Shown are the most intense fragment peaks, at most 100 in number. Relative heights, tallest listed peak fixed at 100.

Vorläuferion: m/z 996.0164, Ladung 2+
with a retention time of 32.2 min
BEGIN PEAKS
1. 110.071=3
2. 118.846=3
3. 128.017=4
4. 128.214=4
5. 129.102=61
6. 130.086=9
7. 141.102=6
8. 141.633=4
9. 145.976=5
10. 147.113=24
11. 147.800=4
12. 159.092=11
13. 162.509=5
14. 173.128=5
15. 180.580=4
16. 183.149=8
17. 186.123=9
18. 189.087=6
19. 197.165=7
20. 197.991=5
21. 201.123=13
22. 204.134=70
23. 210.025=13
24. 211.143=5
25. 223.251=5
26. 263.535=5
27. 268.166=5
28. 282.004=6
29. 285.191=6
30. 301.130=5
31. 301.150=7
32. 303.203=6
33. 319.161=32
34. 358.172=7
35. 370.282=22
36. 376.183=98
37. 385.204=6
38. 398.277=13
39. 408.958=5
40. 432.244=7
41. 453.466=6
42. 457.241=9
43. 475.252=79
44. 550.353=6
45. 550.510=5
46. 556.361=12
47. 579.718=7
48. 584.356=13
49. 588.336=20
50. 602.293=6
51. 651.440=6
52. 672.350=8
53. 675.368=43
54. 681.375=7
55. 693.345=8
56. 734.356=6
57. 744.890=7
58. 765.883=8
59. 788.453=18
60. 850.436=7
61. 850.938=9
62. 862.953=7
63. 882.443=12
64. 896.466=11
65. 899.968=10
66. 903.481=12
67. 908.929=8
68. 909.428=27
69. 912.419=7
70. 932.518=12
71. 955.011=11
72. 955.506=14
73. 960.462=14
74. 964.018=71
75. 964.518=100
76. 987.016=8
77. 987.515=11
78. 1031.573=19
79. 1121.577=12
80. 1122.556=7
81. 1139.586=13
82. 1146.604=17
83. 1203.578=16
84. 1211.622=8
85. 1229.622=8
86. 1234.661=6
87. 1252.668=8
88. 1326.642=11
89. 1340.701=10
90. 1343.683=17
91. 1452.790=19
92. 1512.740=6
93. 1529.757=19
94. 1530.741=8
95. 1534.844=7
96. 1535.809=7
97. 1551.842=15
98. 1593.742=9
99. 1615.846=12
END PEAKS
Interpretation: KVGIWNM(+15.99)DKDISIVGDGK [99%]
Calculated mass: 1990.0194 Da | Error: -0.6 ppm | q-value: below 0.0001 | Protein match: 50S ribosomal protein L7/L12 (CTM46_05950, A0A2D3LM81) | Observed mass: 1990.018 Da | Order taken from the database: K1-V2, N6-M7
Assignments:
- prec-CH4SO 2+ M+1, 964.518
- y4, 376.183
- y5, 475.252
- prec-CH4SO 2+, 964.018
- y2, 204.134
- y1-H2O, 129.102
- y7, 675.368
- y3, 319.161
- y1, 147.113
- a4, 370.282
- y6, 588.336
- y14-CH4SO, 1529.757
- b13-CH4SO, 1452.790
- y10, 1031.573
- y8, 788.453
- y13-CH4SO, 1343.683
- y11, 1146.604
- b10, 1203.578
- b8, 960.462
- b5, 584.356
- b4, 398.277
- int(IS), 201.123
- b10-CH4SO, 1139.586
- y16 2+, 882.443
- a5, 556.361
- b14, 1615.846
- y9, 903.481
- b8-CH4SO, 896.466
- prec-H2O 2+ M+1, 987.515
- imm W, 159.092
- y16-CH4SO 2+ M+1, 850.938
- y5-H2O, 457.241
- y2-H2O, 186.123
- y1-NH3, 130.086
- b12-H2O 2+, 693.345
- b11-CH4SO, 1252.668
- prec-H2O 2+, 987.016
- b6-NH3, 681.375
- y3-H2O, 301.150
- y4-H2O, 358.172
- y16-CH4SO 2+, 850.436
- b10 2+, 602.293
- b3, 285.191
- b3-NH3, 268.166
- int(IS-CO), 173.128
- int(WN), 301.130
- b2-NH3, 211.143

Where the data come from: Organism: Prevotella intermedia ATCC 25611 = DSM 20706. Prevotella intermedia was fractionated into membrane, soluble, detergent-extracted inner membrane and outer membrane vesicle samples to characterise its O-glycoproteome. Some membrane and vesicle samples were partially deglycosylated with trifluoromethanesulfonic acid. Proteins were separated by SDS-PAGE into 12 gel segments, digested and analysed by LC-MS/MS. Experimental condition: strain: ATCC 25611. enzyme=trypsin. Instrument | Orbitrap Fusion Lumos.